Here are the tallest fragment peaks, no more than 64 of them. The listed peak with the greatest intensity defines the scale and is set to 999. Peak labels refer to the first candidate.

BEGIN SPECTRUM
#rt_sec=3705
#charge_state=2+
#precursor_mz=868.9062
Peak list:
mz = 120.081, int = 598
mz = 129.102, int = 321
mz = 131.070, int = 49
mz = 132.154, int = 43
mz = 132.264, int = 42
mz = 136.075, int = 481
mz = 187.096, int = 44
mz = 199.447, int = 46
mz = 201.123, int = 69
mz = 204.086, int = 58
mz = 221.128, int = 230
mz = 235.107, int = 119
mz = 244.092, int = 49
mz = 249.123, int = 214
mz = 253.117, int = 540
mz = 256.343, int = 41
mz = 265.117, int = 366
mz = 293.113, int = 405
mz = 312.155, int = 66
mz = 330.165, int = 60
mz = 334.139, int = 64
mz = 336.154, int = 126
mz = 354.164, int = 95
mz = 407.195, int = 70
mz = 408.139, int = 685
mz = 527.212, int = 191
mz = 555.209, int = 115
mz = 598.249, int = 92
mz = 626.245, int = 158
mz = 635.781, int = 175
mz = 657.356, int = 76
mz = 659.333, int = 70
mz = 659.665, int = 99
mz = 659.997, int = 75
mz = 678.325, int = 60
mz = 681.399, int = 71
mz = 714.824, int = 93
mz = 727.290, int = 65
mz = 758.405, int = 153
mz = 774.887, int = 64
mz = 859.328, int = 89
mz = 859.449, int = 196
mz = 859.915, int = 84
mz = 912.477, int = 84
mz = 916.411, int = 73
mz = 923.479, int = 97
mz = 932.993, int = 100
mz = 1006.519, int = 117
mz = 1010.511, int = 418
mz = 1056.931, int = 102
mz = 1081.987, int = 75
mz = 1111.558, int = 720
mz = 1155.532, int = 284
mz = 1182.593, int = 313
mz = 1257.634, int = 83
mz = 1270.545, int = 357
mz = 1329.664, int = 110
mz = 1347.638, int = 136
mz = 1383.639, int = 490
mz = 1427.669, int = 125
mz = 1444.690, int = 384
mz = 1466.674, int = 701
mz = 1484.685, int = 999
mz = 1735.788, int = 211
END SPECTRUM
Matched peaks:
253.117  y(2)
354.164  y(3)
923.479  y(8)
1010.511  y(9)
1111.558  y(10)
1182.593  y(11)
1329.664  y(12)
1444.690  y(13)
293.113  b(2)
408.139  b(3)
555.209  b(4)
626.245  b(5)
727.290  b(6)
1155.532  b(10)
1270.545  b(11)
635.781  b(11)²⁺
1383.639  b(12)
1484.685  b(13)
235.107  y(2)-H2O
336.154  y(3)-H2O
1427.669  y(13)-NH3
1466.674  b(13)-H2O
265.117  a(2)
527.212  a(4)
598.249  a(5)
221.128  int TF-CO
249.123  int TF
312.155  int DLT-H2O
330.165  int DLT
334.139  int DFA
120.081  F immonium
136.075  Y immonium
ID: YEDFATSNKVDLTFS
Probability: 99%
Modifications: none; Theoretical neutral mass: 1735.7941 Da; Precursor mass error: +2.2 ppm; Explained intensity: 77%; Bonds covered: 10 of 14; Taxon: Bos taurus; Precursor neutral mass: 1735.798 Da; Order not fixed by the main ion series: Y1-E2, N8-V10, F14-S15

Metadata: The biological material was derived from Bos taurus. Immunopeptidomics of Theileria parva-infected bovine lymphocyte cell lines with defined BoLA genotypes, to identify parasite peptides presented by BoLA-I and BoLA-DR as candidate T-cell antigens. These runs hold BoLA-DR (ILA-21) eluted peptides from individual cell lines, split into pooled odd and even HPLC fractions. These are peptides measured without any protease digest.